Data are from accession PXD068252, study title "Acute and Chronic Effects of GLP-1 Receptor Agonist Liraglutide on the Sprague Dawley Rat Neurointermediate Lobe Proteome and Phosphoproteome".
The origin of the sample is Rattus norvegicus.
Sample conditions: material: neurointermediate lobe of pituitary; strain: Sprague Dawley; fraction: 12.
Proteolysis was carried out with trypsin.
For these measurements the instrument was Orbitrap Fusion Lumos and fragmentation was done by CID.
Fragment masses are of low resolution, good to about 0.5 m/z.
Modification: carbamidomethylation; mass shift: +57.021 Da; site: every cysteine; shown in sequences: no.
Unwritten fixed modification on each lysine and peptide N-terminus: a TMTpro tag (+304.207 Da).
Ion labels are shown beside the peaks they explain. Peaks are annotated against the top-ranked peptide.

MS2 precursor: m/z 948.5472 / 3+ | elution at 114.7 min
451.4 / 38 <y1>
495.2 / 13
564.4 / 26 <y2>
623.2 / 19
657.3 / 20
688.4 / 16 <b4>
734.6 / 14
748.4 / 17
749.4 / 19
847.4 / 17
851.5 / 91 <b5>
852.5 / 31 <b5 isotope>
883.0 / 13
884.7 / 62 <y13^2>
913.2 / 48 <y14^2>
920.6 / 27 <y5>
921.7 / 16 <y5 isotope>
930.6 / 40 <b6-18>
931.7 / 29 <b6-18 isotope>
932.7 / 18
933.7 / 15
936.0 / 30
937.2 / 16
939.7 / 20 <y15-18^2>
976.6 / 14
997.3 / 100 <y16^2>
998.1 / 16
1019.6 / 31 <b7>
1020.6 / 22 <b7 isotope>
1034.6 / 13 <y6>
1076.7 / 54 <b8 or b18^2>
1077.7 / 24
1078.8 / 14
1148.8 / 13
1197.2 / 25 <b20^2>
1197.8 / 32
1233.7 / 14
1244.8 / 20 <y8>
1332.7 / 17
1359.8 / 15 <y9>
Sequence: LAQAYPAGPPTLDPINDLQLK - 0.99
Chemical formula: C118[13C]14H213N27[15N]4O37
Stretches of unproven order: L1-A4, P6-A7, P9-L12, P14-I15, D17-Q19